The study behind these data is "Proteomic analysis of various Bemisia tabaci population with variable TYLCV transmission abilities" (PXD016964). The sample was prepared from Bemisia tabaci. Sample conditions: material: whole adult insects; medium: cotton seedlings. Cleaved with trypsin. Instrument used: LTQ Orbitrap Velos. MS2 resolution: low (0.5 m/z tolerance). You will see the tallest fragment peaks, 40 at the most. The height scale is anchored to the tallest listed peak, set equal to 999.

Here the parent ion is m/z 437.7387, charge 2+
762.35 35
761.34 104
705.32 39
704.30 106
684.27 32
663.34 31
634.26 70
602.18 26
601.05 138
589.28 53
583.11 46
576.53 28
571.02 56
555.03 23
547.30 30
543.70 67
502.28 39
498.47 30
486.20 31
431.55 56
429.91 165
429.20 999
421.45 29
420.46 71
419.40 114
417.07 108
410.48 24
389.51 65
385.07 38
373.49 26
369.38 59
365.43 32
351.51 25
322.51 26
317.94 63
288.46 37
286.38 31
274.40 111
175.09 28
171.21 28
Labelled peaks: 175.09 = y1 | 502.28 = y4 | 589.28 = y5 | 704.30 = y6 | 761.34 = y7 | 171.21 = b2 | 486.20 = b5 | 601.05 = b6 | 602.18 = b6 M+1 | 705.32 = y6 M+1 | 762.35 = y7 M+1
Suggested sequence: IGDSIDVR - high, 90%
PTMs: none
Elemental formula: C36H63N11O14
Bond coverage: 7 of 7
Protein match: NADH-cytochrome b5 reductase (BEMITA_LOCUS11836, A0A9P0CES7)
Position in protein: 171-178
Measured neutral mass: 873.463 Da
Order not shown by the fragments: none